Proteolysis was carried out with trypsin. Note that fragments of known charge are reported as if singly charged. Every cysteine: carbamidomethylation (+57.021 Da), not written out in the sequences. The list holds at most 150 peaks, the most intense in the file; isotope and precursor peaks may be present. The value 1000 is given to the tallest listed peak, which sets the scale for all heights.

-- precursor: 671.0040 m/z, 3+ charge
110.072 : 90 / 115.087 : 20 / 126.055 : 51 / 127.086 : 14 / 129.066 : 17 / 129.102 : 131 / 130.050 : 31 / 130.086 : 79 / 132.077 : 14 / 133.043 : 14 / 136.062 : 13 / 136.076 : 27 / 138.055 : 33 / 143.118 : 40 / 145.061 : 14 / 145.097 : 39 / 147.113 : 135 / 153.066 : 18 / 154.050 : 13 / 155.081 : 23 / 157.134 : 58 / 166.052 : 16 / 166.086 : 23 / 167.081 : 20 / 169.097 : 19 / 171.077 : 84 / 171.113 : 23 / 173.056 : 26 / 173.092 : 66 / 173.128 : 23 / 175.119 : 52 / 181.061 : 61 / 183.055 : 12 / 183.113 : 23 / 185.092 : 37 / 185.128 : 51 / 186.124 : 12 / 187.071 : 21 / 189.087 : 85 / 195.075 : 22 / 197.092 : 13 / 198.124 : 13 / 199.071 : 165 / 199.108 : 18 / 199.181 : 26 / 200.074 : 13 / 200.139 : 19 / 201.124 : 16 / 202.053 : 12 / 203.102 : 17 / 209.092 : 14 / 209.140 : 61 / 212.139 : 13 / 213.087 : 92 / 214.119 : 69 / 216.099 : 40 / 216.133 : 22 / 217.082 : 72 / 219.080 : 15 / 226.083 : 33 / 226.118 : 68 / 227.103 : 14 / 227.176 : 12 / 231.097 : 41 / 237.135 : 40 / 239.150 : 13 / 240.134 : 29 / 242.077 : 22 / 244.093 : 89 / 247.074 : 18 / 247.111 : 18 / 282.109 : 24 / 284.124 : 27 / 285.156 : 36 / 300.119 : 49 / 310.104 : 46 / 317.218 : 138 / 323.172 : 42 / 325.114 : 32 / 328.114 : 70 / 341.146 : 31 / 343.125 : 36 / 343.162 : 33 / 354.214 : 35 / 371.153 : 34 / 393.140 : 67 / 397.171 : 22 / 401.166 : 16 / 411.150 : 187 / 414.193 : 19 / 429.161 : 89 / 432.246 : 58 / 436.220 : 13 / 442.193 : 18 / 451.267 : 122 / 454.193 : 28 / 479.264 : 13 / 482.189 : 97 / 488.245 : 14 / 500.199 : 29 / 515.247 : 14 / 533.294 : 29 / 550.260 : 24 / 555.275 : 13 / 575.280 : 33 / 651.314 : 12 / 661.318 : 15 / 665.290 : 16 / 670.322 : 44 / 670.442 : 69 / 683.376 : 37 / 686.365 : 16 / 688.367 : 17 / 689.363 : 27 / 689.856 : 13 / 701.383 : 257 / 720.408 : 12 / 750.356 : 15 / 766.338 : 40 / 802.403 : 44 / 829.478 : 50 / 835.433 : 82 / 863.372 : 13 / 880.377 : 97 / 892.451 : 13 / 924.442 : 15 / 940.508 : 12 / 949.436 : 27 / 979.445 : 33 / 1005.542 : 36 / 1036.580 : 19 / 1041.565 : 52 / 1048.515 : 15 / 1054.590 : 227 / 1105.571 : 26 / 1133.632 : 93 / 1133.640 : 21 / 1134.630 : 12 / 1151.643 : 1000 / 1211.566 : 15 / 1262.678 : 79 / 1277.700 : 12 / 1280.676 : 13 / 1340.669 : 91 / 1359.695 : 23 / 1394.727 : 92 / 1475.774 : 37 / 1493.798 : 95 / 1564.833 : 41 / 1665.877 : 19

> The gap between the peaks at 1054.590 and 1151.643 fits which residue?
Observed difference: 97.053. Matching residue: proline (P). Residue mass: 97.053.

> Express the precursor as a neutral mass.
Take the m/z, subtract 1.00728, multiply what remains by 3, and you get 2009.990 Da.

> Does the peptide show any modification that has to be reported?
Yes. Modification(s): deamidation on N16.

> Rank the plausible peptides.
  ESETAVNEPPQKPATN(+0.98)GIK - confident, 99%

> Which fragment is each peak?
| m/z | ion |
|---|---|
| 129.102 | y1-H2O |
| 130.086 | y1-NH3 |
| 143.118 | internal AV-CO |
| 145.061 | internal N(+0.98)G-CO |
| 145.097 | internal TA-CO |
| 147.113 | y1 |
| 155.081 | internal TA-H2O |
| 169.097 | internal PA |
| 171.113 | internal AV |
| 173.056 | internal N(+0.98)G |
| 173.092 | internal TA |
| 186.124 | internal VN-CO |
| 189.087 | a2 |
| 198.124 | internal PQ-CO |
| 199.071 | b2-H2O |
| 199.108 | internal EP-CO |
| 200.074 | b2-H2O isotope |
| 203.102 | internal ET-CO |
| 209.092 | internal EP-H2O |
| 213.087 | internal ET-H2O |
| 214.119 | internal VN |
| 216.099 | internal NE-CO |
| 217.082 | b2 |
| 226.083 | internal NE-H2O |
| 226.118 | internal PQ |
| 227.103 | internal EP |
| 231.097 | internal ET |
| 244.093 | internal NE |
| 285.156 | internal AVN |
| 317.218 | y3 |
| 323.172 | internal PPQ |
| 328.114 | b3-H2O |
| 341.146 | internal NEP |
| 343.162 | internal VNE |
| 354.214 | internal PQK |
| 429.161 | b4-H2O |
| 432.246 | y4 |
| 442.193 | internal PATN(+0.98)G |
| 451.267 | internal PPQK |
| 500.199 | b5-H2O |
| 533.294 | y5 |
| 555.275 | internal PATN(+0.98)GI |
| 683.376 | y7-H2O |
| 701.383 | y7 |
| 829.478 | y8 |
| 924.442 | b18-NH3++ |
| 940.508 | y9-NH3 |
| 1036.580 | y10-H2O |
| 1054.590 | y10 |
| 1133.632 | y11-H2O |
| 1134.630 | y11-H2O isotope |
| 1151.643 | y11 |
| 1262.678 | y12-H2O |
| 1280.676 | y12 |
| 1394.727 | y13 |
| 1475.774 | y14-H2O |
| 1493.798 | y14 |
| 1564.833 | y15 |
| 1665.877 | y16 |